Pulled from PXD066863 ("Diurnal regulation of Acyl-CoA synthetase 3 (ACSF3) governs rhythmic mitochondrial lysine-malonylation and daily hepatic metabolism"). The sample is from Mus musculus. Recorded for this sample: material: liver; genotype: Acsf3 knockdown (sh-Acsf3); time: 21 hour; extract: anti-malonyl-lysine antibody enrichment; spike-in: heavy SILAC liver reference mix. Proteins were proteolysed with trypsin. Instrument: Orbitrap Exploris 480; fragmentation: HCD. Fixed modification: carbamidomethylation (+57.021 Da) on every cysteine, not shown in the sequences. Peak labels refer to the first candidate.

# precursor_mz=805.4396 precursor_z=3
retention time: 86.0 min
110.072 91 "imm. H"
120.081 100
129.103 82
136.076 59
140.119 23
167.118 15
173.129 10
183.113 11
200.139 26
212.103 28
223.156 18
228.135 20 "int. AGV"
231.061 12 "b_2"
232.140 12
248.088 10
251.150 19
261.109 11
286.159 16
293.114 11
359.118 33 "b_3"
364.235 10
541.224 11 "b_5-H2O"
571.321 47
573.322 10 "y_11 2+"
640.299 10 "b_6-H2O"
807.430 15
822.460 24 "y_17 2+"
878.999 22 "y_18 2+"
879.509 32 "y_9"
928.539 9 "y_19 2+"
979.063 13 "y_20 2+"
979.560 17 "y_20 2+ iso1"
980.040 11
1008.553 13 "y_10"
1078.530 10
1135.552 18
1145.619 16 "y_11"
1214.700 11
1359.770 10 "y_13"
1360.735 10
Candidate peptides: {"DDQVTVIGAGVTLHEALAAAESLK[Label:13C(6)]": "high, 90%"}
Elemental formula: C98[13C]6H174N28O37; Precursor error: +7.2 ppm; Share of listed intensity explained: 37%; Bond coverage: 10 of 23; Protein: Transketolase (Tkt, P40142); Taxon: Mus musculus; Measured neutral mass: 2413.297 Da; Stretches of unproven order: G8-V11, T12-L13, A16-K24